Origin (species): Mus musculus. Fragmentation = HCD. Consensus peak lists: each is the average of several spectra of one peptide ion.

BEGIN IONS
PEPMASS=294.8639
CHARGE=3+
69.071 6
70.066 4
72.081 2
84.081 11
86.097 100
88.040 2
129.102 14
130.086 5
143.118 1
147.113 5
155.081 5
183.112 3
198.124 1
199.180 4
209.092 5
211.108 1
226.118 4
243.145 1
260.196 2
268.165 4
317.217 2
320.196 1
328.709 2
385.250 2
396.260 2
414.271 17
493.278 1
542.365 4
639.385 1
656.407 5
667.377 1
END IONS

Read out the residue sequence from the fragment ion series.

The 3+ precursor ion, m/z 294.8639, has neutral mass 881.570 Da.

With water plus a proton (19.018) as the starting point, the y ladder from the C-terminus reads:
y1 147.113: +128.095 = K
y2 260.196: +113.083 = L/I
y3 317.217: +57.021 = G
y4 414.271: +97.054 = P
y5 542.365: +128.094 = K
y6 656.407: +114.042 = N
Spacing between the final y ion and MH+: 226.17 = a mass that would fit L/I + L/I

Putting the steps together: [226.17]NKPGLK. This is not a full sequence. Each L may be isoleucine.

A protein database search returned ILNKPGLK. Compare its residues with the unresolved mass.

- IL: calculated 226.168, observed 226.17
Calculated mass 881.570 Da; observed 881.570 Da.

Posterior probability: 85%
Other candidates: LLNKPGLK (prob. 10%)
Annotation (first sequence): imm P (70.066); imm K-NH3 (84.081); imm L/I (86.097); y1-H2O+ (129.102); y1-NH3+ (130.086); y1+ (147.113); int(PG) (155.081); a2+ (199.180); int(NK) (243.145); y2+ (260.196); int(PGL) (268.165); y3+ (317.217); y6-NH3++ (320.196); y6++ (328.709); y7++ (385.250); y4-H2O+ (396.260); y4+ (414.271); y5+ (542.365); y6-NH3+ (639.385); y6+ (656.407)